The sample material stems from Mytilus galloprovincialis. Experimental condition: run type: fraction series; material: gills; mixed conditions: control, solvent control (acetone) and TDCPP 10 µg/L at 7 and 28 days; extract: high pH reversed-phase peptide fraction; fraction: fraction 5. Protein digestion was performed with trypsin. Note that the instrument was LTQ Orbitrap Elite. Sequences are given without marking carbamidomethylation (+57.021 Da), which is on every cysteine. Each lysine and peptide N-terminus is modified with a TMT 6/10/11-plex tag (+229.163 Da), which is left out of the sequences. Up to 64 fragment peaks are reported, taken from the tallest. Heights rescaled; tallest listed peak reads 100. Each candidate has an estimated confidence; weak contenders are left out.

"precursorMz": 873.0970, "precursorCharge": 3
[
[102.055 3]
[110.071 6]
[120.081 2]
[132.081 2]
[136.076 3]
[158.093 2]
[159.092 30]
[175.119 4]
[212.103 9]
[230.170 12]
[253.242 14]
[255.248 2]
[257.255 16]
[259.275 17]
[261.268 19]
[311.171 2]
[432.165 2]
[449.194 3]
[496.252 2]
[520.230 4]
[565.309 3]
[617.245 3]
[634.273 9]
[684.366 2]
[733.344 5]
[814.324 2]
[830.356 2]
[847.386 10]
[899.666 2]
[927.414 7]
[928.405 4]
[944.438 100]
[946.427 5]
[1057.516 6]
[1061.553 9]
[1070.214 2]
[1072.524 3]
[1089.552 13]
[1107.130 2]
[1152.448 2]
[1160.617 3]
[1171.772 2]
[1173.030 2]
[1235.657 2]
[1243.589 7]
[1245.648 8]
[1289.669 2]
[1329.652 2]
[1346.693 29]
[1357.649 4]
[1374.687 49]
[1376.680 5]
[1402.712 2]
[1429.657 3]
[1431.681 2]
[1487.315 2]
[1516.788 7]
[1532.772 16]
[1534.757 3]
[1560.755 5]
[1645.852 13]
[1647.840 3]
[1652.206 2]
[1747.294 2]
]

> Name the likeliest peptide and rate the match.
RWEATSEVGEWIPNVNAGGCR (confidence 0.99)

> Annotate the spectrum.
102.055 is Imm-E, 158.093 is y1-NH3, 159.092 is Imm-W, 175.119 is y1, 212.103 is int. PN, 230.170 is cleaved tag, 311.171 is int. PNV, 432.165 is y4-NH3, 449.194 is y4, 496.252 is int. PNVNA, 520.230 is y5, 617.245 is y6-NH3, 634.273 is y6, 684.366 is b3-NH3, 733.344 is y7, 830.356 is y8-NH3, 847.386 is y8, 927.414 is y9-NH3, 944.438 is y9, 1057.516 is y10, 1061.553 is a7, 1072.524 is b7-NH3, 1089.552 is b7, 1243.589 is y11, 1245.648 is b9, 1346.693 is a10, 1357.649 is b10-NH3, 1374.687 is b10, 1429.657 is y13, 1532.772 is a11, 1560.755 is b11

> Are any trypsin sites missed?
1 left uncut: after R1.